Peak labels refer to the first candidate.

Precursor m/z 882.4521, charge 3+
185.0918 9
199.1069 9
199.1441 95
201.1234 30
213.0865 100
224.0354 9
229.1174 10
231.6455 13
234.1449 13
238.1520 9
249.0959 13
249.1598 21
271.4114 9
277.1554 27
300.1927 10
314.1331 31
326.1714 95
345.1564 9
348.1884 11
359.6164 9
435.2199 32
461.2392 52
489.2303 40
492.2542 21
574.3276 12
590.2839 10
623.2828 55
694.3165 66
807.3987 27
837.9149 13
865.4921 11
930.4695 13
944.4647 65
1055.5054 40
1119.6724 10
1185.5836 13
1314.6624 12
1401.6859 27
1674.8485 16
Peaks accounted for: 234.14: y2, 348.19: y3, 435.22: y4, 623.28: y6, 694.32: y7, 807.40: y8, 944.46: y9, 199.14: b2, 300.19: b3, 1055.51: y10-NH3, 1314.66: b13-H2O, 185.09: int. PD-CO, 199.11: int. TP, 201.12: int. VT, 213.09: int. PD, 229.12: int. DL, 249.16: int. LY-CO, 277.16: int. LY, 314.13: int. TPD, 326.17: int. PDL, 345.16: int. IACG
ID: VVTPDLYIACGISGAIQHLAGMSNSK, probability 90%
PTMs: none
Formula: C115H189N31O36S2
Monoisotopic mass: 2644.3353 Da
Cleavages seen: 9 of 25
From protein: Electron transfer flavodomain protein (BG04_1721, A0A0B6AJ22)
Protein positions: 257-282
Residues whose order the peaks leave open: P4-Q17, G21-M22, S25-K26

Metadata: organism=Priestia megaterium NBRC 15308 = ATCC 14581. The sample: strain: NBRC 15308 (ATCC 14581). The sample was digested using trypsin. MS/MS acquired on Q Exactive.